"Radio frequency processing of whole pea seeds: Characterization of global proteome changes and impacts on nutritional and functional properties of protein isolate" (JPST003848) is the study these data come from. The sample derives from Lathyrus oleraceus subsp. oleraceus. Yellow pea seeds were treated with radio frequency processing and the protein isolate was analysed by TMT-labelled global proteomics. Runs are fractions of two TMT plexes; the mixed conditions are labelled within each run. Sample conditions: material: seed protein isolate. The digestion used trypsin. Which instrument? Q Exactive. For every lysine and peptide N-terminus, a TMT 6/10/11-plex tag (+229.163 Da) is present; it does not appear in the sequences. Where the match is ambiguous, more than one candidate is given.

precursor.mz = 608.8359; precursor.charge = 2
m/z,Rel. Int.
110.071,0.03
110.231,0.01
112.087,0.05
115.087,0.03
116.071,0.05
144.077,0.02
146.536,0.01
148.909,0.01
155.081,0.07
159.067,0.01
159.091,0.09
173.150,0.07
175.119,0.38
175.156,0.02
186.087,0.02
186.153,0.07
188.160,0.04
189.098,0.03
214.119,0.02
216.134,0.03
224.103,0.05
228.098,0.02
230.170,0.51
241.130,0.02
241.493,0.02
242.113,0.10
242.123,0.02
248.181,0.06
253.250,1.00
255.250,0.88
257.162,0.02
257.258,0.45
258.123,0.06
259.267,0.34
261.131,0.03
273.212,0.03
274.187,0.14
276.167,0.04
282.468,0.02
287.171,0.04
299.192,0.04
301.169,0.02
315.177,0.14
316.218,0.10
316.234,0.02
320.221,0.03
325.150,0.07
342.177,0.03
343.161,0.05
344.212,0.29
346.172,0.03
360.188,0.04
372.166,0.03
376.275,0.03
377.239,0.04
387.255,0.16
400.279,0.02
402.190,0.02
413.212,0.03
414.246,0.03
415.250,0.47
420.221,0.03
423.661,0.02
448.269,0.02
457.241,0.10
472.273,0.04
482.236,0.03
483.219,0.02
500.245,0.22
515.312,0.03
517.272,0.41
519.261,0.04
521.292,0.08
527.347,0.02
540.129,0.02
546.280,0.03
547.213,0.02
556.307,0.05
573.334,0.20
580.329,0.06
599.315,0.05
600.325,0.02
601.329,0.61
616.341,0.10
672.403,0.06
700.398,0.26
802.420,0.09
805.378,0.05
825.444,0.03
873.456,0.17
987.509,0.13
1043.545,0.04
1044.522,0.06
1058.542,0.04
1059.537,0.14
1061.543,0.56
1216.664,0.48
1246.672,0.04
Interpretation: NAWVPGSTR - confident
PTMs: only the fixed ones
Molecular formula: C51[13C]4H86N15[15N]O15
Monoisotopic mass: 1215.6563 Da
Error: +0.8 ppm
Share of listed intensity explained: 46%
Protein: Lysine--tRNA ligase (KIW84_014071, A0A9D5GYN3)
Measured neutral mass: 1215.657 Da
Matched peaks: 112.087 is imm. R-NH3, 159.091 is imm. W, 175.119 is y1, 224.103 is internal PGS-H2O, 230.170 is whole tag, 242.113 is internal PGS, 276.167 is y2, 316.218 is a1, 343.161 is internal PGST, 344.212 is b1, 346.172 is y3-NH3, 387.255 is a2, 415.250 is b2, 420.221 is y4, 500.245 is y5-NH3, 517.272 is y5, 573.334 is a3, 599.315 is y6-NH3, 600.325 is parent-NH3++, 601.329 is b3, 616.341 is y6, 672.403 is a4, 700.398 is b4, 802.420 is y7, 873.456 is y8, 1216.664 is parent